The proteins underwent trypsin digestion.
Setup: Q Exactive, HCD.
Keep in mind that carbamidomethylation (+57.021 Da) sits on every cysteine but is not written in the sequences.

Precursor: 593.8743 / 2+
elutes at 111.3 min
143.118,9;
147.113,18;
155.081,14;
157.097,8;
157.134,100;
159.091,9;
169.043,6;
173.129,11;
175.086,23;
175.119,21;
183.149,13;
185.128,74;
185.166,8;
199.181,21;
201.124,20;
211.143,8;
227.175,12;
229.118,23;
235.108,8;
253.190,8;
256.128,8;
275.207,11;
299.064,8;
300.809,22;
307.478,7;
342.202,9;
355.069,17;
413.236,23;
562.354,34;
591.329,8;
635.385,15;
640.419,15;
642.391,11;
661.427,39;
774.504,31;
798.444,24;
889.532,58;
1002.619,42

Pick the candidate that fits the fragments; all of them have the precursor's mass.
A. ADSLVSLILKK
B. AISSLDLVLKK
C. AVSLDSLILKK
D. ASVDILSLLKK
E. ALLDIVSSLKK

E
Matching the b and y ions to the spectrum gives 2 for A, 4 for B, 2 for C, 2 for D and 9 for E.

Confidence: very high
Annotated peaks: 147.113 y1+, 275.207 y2+, 562.354 y5+, 661.427 y6+, 774.504 y7+, 889.532 y8+, 1002.619 y9+, 185.128 b2+, 413.236 b4+, 157.134 a2+, 173.129 internal SL-CO, 199.181 internal LL-CO, 201.124 internal SL, 227.175 internal LL, 229.118 internal LD, 342.202 internal LLD